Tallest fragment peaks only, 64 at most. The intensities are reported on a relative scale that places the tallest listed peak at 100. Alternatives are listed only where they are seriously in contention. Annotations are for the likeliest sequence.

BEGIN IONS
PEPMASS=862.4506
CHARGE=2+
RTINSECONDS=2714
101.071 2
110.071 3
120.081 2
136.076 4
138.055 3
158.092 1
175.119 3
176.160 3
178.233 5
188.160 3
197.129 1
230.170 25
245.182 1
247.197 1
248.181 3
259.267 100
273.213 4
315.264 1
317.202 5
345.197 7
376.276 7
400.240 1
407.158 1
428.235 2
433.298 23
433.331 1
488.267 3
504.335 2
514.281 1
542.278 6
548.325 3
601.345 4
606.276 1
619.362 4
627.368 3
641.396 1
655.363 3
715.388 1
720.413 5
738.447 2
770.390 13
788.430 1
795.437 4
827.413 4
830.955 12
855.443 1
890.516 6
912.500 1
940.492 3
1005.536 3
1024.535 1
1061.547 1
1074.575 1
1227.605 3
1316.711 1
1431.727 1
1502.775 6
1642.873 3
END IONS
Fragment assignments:
376.28  y1
433.30  y2
548.33  y3
619.36  y4
720.41  y5
890.52  y7
1005.54  y8
345.20  b1
606.28  b3
428.24  b2-CH4SO
542.28  b3-CH4SO
655.36  b4-CH4SO
770.39  b5-CH4SO
827.41  b6-CH4SO
940.49  b7-CH4SO
1227.61  b10-CH4SO
317.20  a1
230.17  whole tag
Hits:
1) (tmt)-DM(ox)NIDGITADGK(tmt)	99%
Chemical formula: C66[13C]8H124N16[15N]2O26S | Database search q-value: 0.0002 | Protein match: Aminopeptidase AmpS (ampS, P39762) | Residues: 387-398 | Species: Bacillus subtilis

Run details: Organism of origin: Bacillus subtilis PY79. Sample details: strain: PY79; material: mature spores; extract: high pH reversed-phase peptide fraction; fraction: 2. The peptides result from digestion with trypsin. Measurements were performed with Orbitrap Fusion as the instrument.